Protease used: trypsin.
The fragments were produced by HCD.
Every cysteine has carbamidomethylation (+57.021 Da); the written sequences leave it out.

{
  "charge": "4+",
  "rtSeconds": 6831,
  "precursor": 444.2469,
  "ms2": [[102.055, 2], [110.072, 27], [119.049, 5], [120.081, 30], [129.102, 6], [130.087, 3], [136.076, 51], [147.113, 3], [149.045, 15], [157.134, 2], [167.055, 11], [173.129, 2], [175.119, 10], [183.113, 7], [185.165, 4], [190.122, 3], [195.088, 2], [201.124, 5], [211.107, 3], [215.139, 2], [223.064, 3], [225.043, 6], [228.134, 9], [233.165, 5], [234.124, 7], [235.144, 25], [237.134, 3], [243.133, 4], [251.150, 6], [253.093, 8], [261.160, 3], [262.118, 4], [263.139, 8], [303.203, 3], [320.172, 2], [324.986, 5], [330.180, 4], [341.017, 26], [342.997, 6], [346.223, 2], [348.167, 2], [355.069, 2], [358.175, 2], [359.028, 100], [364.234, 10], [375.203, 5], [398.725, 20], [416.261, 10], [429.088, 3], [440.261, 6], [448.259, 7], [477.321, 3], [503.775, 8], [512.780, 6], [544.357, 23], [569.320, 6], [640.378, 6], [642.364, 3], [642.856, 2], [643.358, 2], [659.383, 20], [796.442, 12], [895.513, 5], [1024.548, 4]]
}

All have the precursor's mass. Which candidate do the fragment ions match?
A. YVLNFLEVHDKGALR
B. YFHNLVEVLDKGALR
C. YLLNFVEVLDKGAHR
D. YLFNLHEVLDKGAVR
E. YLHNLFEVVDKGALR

Option: A; peptide: YVLNFLEVHDKGALR.

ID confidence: very strong
Explained peaks: imm. E = 102.06, imm. H = 110.07, imm. F = 120.08, imm. Y = 136.08, y1 = 175.12, LE-CO internal = 215.14, LN internal = 228.13, FL-CO internal = 233.17, NF-CO internal = 234.12, a2 = 235.14, VH internal = 237.13, LE internal = 243.13, HD internal = 253.09, FL internal = 261.16, NF internal = 262.12, b2 = 263.14, LNF internal = 375.20, y7 2+ = 398.73, y4 = 416.26, y8 2+ = 448.26, y9-H2O 2+ = 503.78, y9 2+ = 512.78, y5 = 544.36, y10 2+ = 569.32, y11 2+ = 642.86, y11 2+ 13C = 643.36, y6 = 659.38, y7 = 796.44, y8 = 895.51, y9 = 1024.55